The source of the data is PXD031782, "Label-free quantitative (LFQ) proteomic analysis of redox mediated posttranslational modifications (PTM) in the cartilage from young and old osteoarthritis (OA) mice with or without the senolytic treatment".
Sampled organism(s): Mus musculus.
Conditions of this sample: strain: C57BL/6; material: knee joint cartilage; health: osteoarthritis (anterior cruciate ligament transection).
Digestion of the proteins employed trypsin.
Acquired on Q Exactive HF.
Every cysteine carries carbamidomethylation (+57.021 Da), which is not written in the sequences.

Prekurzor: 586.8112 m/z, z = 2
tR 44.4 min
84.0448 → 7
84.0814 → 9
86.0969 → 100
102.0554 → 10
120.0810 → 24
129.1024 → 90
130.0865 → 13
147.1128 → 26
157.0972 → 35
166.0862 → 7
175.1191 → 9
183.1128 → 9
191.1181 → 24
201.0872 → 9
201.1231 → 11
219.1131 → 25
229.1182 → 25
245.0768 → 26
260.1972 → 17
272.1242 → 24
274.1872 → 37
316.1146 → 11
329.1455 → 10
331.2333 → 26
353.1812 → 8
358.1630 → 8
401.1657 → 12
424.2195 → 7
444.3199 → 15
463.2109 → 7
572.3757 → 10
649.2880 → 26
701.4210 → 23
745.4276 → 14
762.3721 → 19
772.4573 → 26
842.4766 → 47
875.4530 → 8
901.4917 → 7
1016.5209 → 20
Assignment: [+43.0058]-LDEAEQLALK
Probability correct: 0.45
Competing matches: [+43.0058]-LDEAEQIALK, 0.45
Measured neutral mass: 1171.608 Da
Annotation (best match): 86.0969 = L/I immonium, 129.1024 = a1+, 157.0972 = b1+, 331.2333 = y3+, 147.1128 = y1+, 772.4573 = y7+, 245.0768 = internal DE, 272.1242 = b2+, 701.4210 = y6+, 1016.5209 = y9+, 260.1972 = y2+, 444.3199 = y4+, 130.0865 = y1-NH3+, 401.1657 = b3+, 316.1146 = internal DEA, 329.1455 = internal AEQ, 102.0554 = E immonium, 572.3757 = y5+, 201.0872 = internal EA, 84.0814 = K-NH3 immonium, 901.4917 = y8+, 84.0448 = E-H2O immonium